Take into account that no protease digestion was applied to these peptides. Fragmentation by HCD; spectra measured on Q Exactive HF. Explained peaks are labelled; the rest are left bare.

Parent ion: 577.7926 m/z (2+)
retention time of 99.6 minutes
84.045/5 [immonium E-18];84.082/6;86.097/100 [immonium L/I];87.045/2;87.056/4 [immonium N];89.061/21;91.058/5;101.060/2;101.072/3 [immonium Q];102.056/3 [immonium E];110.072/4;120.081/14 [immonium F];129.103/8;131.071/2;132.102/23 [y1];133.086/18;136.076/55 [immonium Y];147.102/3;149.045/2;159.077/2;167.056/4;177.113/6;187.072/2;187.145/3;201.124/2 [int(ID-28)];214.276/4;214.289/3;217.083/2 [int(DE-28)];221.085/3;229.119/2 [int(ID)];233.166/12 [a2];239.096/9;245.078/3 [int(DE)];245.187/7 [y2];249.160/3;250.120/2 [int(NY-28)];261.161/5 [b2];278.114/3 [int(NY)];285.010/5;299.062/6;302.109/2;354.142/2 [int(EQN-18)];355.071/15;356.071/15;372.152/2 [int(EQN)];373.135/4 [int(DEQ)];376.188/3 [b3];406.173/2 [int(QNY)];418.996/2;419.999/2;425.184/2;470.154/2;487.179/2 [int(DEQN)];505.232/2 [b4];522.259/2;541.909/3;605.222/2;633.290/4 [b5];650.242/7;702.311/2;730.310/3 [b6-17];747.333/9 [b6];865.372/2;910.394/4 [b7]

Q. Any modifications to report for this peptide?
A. No modifications to list.

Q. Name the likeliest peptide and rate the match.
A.
#1 FIDEQNYIL | 99%

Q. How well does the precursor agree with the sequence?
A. Using the theoretical m/z of 577.7900, one obtains an error of +4.4 ppm.

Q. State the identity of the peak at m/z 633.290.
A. m/z: 633.290 | Ion: b5 | Description: the first 5 residues (FIDEQ), charge 1+